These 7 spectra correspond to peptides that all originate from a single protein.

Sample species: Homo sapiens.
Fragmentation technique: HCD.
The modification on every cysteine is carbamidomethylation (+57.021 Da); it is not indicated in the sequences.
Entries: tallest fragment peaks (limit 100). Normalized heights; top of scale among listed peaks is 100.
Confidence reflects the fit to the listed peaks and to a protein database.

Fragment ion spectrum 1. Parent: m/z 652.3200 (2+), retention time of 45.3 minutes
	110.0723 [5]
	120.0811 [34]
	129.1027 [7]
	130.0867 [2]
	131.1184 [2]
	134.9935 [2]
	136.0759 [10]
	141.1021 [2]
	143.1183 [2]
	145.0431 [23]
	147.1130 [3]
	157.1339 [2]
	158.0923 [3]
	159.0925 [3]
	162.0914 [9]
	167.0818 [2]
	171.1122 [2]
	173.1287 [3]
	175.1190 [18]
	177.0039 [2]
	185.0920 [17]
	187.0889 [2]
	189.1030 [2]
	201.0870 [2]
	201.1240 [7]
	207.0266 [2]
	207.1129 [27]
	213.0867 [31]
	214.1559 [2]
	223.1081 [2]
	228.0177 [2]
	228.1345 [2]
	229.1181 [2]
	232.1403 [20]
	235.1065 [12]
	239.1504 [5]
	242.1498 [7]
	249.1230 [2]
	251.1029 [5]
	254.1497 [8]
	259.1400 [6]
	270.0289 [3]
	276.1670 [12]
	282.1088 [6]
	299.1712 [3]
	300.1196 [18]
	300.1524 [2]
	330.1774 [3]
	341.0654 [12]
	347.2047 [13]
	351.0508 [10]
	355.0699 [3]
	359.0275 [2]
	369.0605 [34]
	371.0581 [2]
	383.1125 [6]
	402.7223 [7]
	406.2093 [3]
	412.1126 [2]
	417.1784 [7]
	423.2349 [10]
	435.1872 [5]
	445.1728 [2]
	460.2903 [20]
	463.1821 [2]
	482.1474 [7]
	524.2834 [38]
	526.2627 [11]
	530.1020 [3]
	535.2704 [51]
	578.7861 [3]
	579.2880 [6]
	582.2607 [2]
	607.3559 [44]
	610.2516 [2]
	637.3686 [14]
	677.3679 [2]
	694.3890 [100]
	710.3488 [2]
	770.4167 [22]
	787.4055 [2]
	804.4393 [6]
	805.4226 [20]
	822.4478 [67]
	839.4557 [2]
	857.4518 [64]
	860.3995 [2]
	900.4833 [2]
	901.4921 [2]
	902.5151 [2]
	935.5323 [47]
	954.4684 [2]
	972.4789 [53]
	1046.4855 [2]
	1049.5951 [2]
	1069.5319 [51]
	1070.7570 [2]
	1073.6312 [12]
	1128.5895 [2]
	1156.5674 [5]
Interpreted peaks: 857.4518 (y7) | 972.4789 (y8) | 535.2704 (y9²⁺) | 1069.5319 (y9) | 607.3559 (y5) | 120.0811 (immonium F) | 213.0867 (internal PD) | 207.1129 (a2) | 770.4167 (y6) | 460.2903 (y4) | 300.1196 (internal SPD) | 175.1190 (y1) | 185.0920 (internal SP) | 347.2047 (y3) | 276.1670 (y2) | 235.1065 (b2) | 526.2627 (y9-H2O²⁺) | 136.0759 (immonium Y) | 282.1088 (internal SPD-H2O) | 259.1400 (y2-NH3) | 251.1029 (internal SY) | 1156.5674 (y10) | 158.0923 (y1-NH3) | 578.7861 (y10²⁺) | 330.1774 (y3-NH3) | 954.4684 (y8-H2O) | 167.0818 (internal SP-H2O) | 223.1081 (internal SY-CO) | 610.2516 (internal PDSYF) | 463.1821 (internal PDSY)
Best hit: FSPDSYFLATR
How sure: almost certain, 99%
Alternatives: none found

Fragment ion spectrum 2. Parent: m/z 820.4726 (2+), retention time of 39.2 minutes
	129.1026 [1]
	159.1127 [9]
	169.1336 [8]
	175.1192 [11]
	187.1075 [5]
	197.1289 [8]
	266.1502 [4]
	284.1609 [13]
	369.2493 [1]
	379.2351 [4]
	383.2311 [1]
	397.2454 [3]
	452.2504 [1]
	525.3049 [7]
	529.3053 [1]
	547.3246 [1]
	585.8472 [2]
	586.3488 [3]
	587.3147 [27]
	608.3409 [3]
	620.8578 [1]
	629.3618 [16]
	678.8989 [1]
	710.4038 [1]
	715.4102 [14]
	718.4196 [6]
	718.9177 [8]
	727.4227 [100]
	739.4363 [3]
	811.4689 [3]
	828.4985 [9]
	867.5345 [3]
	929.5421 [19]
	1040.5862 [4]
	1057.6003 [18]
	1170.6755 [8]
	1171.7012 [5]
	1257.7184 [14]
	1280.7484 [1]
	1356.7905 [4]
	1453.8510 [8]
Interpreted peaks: 727.4227 (y13²⁺) | 587.3147 (y5) | 929.5421 (y8) | 1057.6003 (y9) | 629.3618 (y11²⁺) | 715.4102 (y6) | 1257.7184 (y11) | 284.1609 (b3) | 175.1192 (y1) | 828.4985 (y7) | 159.1127 (a2) | 169.1336 (internal VP-CO) | 197.1289 (internal VP) | 1453.8510 (y13) | 1170.6755 (y10) | 718.9177 (y13-H2O²⁺ isotope) | 525.3049 (internal PVSLQ) | 718.4196 (y13-H2O²⁺) | 187.1075 (b2) | 266.1502 (b3-H2O) | 1356.7905 (y12) | 397.2454 (internal PVSL) | 586.3488 (y10²⁺ isotope) | 811.4689 (p-H2O²⁺) | 585.8472 (y10²⁺) | 529.3053 (y9²⁺) | 678.8989 (y12²⁺) | 383.2311 (b4) | 452.2504 (b5-H2O)
Best hit: SVPVSLQTLKPVTDR
How sure: almost certain, 99%
Alternatives: none found

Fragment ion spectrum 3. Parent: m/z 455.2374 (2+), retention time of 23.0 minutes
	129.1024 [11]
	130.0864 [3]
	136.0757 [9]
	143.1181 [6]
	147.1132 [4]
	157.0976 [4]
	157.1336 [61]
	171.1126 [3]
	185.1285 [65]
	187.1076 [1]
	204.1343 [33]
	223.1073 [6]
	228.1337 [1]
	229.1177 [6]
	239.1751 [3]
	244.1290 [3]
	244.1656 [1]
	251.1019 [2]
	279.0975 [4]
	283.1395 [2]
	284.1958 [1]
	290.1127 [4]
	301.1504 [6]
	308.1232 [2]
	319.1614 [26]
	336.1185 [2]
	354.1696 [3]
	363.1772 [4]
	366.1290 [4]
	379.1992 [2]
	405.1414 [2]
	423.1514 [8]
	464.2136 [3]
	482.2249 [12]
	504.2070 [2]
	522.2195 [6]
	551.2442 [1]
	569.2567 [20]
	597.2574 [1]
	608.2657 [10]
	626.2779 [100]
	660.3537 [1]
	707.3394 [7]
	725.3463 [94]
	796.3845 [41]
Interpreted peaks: 626.2779 (y6) | 725.3463 (y7) | 185.1285 (b2) | 157.1336 (a2) | 796.3845 (y8) | 204.1343 (y2) | 319.1614 (y3) | 569.2567 (y5) | 482.2249 (y4) | 129.1024 (y1-H2O) | 608.2657 (y6-H2O) | 136.0757 (immonium Y) | 423.1514 (internal GSYD) | 707.3394 (y7-H2O) | 143.1181 (internal AV-CO) | 223.1073 (internal SY-CO) | 301.1504 (y3-H2O) | 279.0975 (internal YD) | 147.1132 (y1) | 366.1290 (internal SYD) | 290.1127 (internal GSY-H2O) | 363.1772 (y7²⁺) | 157.0976 (internal VG) | 171.1126 (internal AV) | 464.2136 (y4-H2O) | 130.0864 (y1-NH3) | 244.1290 (internal VGS) | 354.1696 (y7-H2O²⁺) | 251.1019 (internal SY) | 308.1232 (internal GSY) | 336.1185 (internal YDG) | 284.1958 (b3) | 187.1076 (y2-NH3) | 228.1337 (internal AVG) | 551.2442 (y5-H2O)
Best hit: LAVGSYDGK
How sure: almost certain, 99%
Alternatives: none found

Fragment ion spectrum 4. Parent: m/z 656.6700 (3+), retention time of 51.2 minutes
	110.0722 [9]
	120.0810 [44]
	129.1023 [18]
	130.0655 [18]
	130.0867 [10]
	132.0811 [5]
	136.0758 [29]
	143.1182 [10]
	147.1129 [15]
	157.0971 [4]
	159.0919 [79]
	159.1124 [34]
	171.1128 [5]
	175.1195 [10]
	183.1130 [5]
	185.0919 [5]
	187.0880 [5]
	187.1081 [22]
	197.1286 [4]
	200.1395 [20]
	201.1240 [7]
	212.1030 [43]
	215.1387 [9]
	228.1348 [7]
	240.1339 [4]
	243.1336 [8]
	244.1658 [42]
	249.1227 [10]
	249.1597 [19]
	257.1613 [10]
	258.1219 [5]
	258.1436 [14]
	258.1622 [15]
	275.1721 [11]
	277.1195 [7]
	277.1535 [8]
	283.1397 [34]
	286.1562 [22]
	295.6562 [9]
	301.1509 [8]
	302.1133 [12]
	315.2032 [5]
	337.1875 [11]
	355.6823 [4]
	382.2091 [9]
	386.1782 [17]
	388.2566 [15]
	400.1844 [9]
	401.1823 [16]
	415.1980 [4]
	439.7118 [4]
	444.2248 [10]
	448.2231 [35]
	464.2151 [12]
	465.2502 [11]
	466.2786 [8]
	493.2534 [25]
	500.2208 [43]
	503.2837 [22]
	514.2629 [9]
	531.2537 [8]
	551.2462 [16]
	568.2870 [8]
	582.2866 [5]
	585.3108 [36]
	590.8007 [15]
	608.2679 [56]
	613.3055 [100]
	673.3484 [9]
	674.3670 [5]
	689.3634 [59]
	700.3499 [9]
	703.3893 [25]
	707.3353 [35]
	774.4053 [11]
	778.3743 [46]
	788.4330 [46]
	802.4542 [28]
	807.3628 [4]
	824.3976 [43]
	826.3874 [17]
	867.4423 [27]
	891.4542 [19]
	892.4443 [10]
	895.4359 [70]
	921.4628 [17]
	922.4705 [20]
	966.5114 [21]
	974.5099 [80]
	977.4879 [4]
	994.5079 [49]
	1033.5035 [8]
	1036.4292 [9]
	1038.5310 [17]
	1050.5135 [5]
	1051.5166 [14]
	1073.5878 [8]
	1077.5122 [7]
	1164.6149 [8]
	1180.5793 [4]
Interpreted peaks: 613.3055 (b5) | 974.5099 (y7) | 159.0919 (immonium W) | 895.4359 (b8) | 689.3634 (y5) | 994.5079 (b9) | 788.4330 (y6) | 824.3976 (b7) | 500.2208 (b4) | 585.3108 (a5) | 448.2231 (b8²⁺) | 283.1397 (internal PNA) | 867.4423 (a8) | 503.2837 (y4) | 966.5114 (a9) | 129.1023 (y1-H2O) | 386.1782 (b3) | 401.1823 (internal VWD) | 590.8007 (b10²⁺) | 147.1129 (y1) | 388.2566 (y3) | 258.1436 (y2-NH3) | 275.1721 (y2) | 257.1613 (y2-H2O) | 130.0867 (y1-NH3) | 514.2629 (internal VWDI) | 382.2091 (internal PNAV) | 568.2870 (internal PNAVW) | 1073.5878 (y8) | 582.2866 (b10-NH3²⁺) | 439.7118 (b8-NH3²⁺) | 415.1980 (internal WDI) | 977.4879 (b9-NH3) | 355.6823 (b6²⁺) | 1180.5793 (b10)
Best hit: RNDNIPNAVWVWDIQK
How sure: highly likely, 90%
Alternatives: none found

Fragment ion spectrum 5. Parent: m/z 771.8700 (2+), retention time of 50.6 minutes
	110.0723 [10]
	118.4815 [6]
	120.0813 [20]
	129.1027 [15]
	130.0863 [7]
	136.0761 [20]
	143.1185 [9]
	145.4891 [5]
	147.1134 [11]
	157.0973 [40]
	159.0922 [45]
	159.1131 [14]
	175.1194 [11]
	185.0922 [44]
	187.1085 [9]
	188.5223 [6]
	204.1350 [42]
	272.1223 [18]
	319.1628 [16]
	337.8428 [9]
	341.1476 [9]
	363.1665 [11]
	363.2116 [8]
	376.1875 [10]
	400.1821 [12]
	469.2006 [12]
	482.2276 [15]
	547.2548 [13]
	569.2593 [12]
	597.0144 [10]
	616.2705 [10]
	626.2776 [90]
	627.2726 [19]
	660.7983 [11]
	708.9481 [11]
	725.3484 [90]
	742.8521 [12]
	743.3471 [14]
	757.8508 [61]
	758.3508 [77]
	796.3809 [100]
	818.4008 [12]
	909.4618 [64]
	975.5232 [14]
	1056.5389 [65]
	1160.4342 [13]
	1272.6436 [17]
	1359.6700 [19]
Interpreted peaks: 796.3809 (y8) | 725.3484 (y7) | 626.2776 (y6) | 1056.5389 (y10) | 909.4618 (y9) | 185.0922 (b2) | 204.1350 (y2) | 157.0973 (a2) | 120.0813 (immonium F) | 136.0761 (immonium Y) | 272.1223 (b3) | 319.1628 (y3) | 482.2276 (y4) | 129.1027 (y1-H2O) | 547.2548 (internal PSSQF) | 400.1821 (internal PSSQ) | 569.2593 (y5) | 469.2006 (b5-H2O) | 818.4008 (b8) | 147.1134 (y1) | 363.1665 (internal SQF) | 616.2705 (b6-H2O) | 341.1476 (b4-H2O) | 187.1085 (y2-NH3) | 130.0863 (y1-NH3)
Best hit: SPSSQFLAVGSYDGK
How sure: highly likely, 90%
Alternatives: none found

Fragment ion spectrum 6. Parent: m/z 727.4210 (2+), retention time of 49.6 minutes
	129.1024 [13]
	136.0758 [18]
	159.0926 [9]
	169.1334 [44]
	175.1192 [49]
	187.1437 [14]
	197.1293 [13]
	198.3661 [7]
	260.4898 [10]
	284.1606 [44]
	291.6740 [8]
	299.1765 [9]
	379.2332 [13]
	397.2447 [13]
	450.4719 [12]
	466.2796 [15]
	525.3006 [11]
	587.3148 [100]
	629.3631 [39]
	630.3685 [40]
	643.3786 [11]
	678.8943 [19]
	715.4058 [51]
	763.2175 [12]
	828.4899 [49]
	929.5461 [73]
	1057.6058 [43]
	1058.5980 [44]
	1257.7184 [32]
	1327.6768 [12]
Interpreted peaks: 587.3148 (y5) | 929.5461 (y8) | 715.4058 (y6) | 828.4899 (y7) | 175.1192 (y1) | 284.1606 (b3) | 169.1334 (a2) | 1057.6058 (y9) | 629.3631 (y11²⁺) | 1257.7184 (y11) | 678.8943 (y12²⁺) | 397.2447 (b4) | 379.2332 (b4-H2O) | 197.1293 (b2) | 525.3006 (b5)
Best hit: PVSLQTLKPVTDR
How sure: almost certain, 99%
Alternatives: none found

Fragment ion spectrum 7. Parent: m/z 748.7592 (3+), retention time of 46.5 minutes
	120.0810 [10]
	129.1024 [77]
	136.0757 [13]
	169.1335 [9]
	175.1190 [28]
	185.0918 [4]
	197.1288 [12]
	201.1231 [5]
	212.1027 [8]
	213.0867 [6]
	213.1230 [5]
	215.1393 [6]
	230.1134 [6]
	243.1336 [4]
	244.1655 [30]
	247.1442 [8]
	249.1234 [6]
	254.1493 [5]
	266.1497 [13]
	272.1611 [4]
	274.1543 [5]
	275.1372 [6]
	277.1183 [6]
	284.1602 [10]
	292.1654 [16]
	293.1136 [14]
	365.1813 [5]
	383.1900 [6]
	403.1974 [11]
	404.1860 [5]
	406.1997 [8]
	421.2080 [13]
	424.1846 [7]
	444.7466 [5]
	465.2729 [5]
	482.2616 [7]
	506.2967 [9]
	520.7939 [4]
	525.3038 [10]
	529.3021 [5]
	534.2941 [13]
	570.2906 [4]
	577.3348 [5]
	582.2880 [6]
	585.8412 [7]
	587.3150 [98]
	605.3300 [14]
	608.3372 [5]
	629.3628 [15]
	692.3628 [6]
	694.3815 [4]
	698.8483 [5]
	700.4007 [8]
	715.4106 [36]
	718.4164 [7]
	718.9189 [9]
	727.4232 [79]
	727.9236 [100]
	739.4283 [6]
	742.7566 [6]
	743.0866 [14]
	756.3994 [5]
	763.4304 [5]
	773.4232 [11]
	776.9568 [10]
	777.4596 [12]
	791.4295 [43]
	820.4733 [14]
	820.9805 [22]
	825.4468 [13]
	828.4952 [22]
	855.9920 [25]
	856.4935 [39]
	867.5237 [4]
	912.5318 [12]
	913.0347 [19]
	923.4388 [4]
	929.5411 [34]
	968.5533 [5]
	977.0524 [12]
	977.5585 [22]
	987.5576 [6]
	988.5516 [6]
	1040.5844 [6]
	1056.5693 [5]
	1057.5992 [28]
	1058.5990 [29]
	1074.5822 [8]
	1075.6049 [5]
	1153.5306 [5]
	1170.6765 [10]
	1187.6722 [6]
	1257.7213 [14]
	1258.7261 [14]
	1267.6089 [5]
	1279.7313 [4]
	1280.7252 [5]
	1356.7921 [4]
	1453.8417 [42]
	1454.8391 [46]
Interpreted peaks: 727.9236 (y13²⁺ isotope) | 587.3150 (y5) | 727.4232 (y13²⁺) | 1454.8391 (y13 isotope) | 791.4295 (b7) | 1453.8417 (y13) | 856.4935 (y16²⁺ isotope) | 715.4106 (y6) | 929.5411 (y8) | 1058.5990 (y19²⁺) | 1057.5992 (y9) | 175.1190 (y1) | 855.9920 (y16²⁺) | 828.4952 (y7) | 820.9805 (y15²⁺ isotope) | 977.5585 (y18²⁺ isotope) | 913.0347 (y17²⁺ isotope) | 292.1654 (b2) | 629.3628 (y11²⁺) | 605.3300 (b5) | 743.0866 (p-NH3³⁺) | 820.4733 (y15²⁺) | 1258.7261 (y11 isotope) | 293.1136 (internal YE) | 1257.7213 (y11) | 136.0757 (immonium Y) | 421.2080 (b3) | 266.1497 (internal SVP-H2O) | 534.2941 (b4) | 777.4596 (y14²⁺ isotope) | 912.5318 (y17²⁺) | 197.1288 (internal VP) | 977.0524 (y18²⁺) | 403.1974 (b3-H2O) | 773.4232 (b7-H2O) | 525.3038 (internal PVSLQ) | 1170.6765 (y10) | 284.1602 (internal SVP) | 776.9568 (y14²⁺) | 169.1335 (internal VP-CO) | 718.9189 (y13-H2O²⁺ isotope) | 506.2967 (a4) | 1074.5822 (b10) | 212.1027 (internal QT-H2O) | 406.1997 (internal YEI) | 585.8412 (y10²⁺) | 718.4164 (y13-H2O²⁺) | 1187.6722 (b11) | 987.5576 (b9) | 230.1134 (internal QT) | 692.3628 (b6) | 215.1393 (internal TL) | 742.7566 (p-H2O³⁺) | 1040.5844 (y9-NH3) | 275.1372 (b2-NH3) | 577.3348 (y10-NH3²⁺) | 529.3021 (y9²⁺) | 274.1543 (b2-H2O) | 1056.5693 (b10-H2O) | 763.4304 (a7) | 444.7466 (b8²⁺) | 254.1493 (internal IAS-H2O) | 404.1860 (b3-NH3) | 968.5533 (y18-NH3²⁺) | 465.2729 (y8²⁺) | 201.1231 (internal SL) | 520.7939 (y9-NH3²⁺) | 1356.7921 (y12) | 570.2906 (y5-NH3) | 243.1336 (internal EI) | 272.1611 (internal IAS)
Best hit: KYEIASVPVSLQTLKPVTDR
How sure: almost certain, 99%
Alternatives: none found

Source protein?
WD repeat-containing protein WRAP73 (WRAP73, Q9P2S5).

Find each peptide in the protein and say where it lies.
SPSSQFLAVGSYDGK (232-246), LAVGSYDGK (238-246), KYEIASVPVSLQTLKPVTDR (307-326), SVPVSLQTLKPVTDR (312-326), PVSLQTLKPVTDR (314-326), FSPDSYFLATR (338-348), RNDNIPNAVWVWDIQK (348-363).

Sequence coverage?
They cover 13% of the protein, 61 of its 460 residues.